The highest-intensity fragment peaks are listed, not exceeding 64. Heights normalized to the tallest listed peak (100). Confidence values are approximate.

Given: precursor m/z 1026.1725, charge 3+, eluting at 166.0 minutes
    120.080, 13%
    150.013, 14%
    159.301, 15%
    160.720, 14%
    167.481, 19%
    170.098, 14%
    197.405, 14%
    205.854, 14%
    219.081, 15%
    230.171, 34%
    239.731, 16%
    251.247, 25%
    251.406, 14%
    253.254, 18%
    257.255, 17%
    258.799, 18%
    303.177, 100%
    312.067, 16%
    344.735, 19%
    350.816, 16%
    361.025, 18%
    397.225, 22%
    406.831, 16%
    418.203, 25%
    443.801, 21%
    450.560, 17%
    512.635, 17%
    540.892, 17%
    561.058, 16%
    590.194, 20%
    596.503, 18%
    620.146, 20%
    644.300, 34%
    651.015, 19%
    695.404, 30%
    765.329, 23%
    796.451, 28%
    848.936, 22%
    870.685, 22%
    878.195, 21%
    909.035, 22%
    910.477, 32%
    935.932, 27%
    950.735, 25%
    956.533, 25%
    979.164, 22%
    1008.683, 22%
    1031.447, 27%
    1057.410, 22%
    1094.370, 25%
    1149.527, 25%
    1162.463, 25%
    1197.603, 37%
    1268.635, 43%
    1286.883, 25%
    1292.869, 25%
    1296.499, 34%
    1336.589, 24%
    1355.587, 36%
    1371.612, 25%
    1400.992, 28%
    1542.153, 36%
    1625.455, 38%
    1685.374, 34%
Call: [TMT6plex]-HLTGGTNTADAINFVADNMFLPEN[Deamidated]GAR
Probability: 90%
Not ruled out: nothing close
Calculated mass: 3075.4923 Da | Measured neutral mass: 3075.496 Da
Marked peaks: {"303.177": "y_3", "418.203": "y_4", "644.300": "y_6", "1149.527": "y_10", "695.404": "b_5", "796.451": "b_6", "1197.603": "b_10", "1268.635": "b_11", "120.080": "F immonium", "230.171": "tag ion"}

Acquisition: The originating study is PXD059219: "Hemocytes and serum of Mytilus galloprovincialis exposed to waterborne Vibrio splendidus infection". Sample origin: Mytilus galloprovincialis. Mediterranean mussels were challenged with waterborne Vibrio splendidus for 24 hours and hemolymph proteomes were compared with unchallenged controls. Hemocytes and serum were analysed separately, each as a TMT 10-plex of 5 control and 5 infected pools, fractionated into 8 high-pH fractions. Sample details: run type: fraction series; material: hemocytes; tmt mix: 5 control and 5 Vibrio splendidus infected pools; fraction: high pH fraction 5. Proteolytic enzyme: trypsin. Data were collected on LTQ Orbitrap Elite.